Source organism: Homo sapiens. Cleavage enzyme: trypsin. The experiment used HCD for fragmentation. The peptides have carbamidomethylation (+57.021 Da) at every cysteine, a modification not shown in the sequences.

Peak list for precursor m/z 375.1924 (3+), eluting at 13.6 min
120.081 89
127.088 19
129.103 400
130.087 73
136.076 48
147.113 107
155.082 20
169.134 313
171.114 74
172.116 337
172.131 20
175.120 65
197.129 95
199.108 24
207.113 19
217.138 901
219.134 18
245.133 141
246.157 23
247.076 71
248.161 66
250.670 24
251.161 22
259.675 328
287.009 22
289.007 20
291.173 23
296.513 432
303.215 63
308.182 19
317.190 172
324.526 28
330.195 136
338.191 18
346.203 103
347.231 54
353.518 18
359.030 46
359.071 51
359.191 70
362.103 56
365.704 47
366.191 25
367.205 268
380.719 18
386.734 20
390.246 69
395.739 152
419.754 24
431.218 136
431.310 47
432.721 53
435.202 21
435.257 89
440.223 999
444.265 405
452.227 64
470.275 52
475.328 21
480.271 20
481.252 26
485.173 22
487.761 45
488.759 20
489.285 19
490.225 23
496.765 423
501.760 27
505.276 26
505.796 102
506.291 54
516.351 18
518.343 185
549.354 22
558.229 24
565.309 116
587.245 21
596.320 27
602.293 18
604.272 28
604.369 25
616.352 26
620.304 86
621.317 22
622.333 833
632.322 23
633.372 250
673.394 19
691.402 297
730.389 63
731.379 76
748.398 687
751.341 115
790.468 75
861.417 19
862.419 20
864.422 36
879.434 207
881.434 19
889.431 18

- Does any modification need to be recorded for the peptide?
  The answer is no.

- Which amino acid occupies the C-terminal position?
  K = lysine.

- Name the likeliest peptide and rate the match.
  MIMDDSKRK (prob. 99%)

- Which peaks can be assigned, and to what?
  129.103: y1-H2O; 130.087: y1-NH3; 147.113: y1; 217.138: a2; 245.133: b2; 247.076: int MD; 250.670: y4-H2O²⁺; 251.161: y4-NH3²⁺; 259.675: y4²⁺; 303.215: y2; 308.182: y5-H2O²⁺; 317.190: y5²⁺; 362.103: int MDD; 366.191: y6-NH3²⁺; 431.218: y7-H2O²⁺; 431.310: y3; 440.223: y7²⁺; 487.761: y8-H2O²⁺; 496.765: y8²⁺; 518.343: y4; 633.372: y5; 730.389: y6-H2O; 748.398: y6; 862.419: y7-NH3; 879.434: y7

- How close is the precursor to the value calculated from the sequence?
  The theoretical m/z is 375.1915, which gives an error of +2.5 ppm.

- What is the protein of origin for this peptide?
  Neuropilin-1 (NRP1, O14786), residues 528 to 536.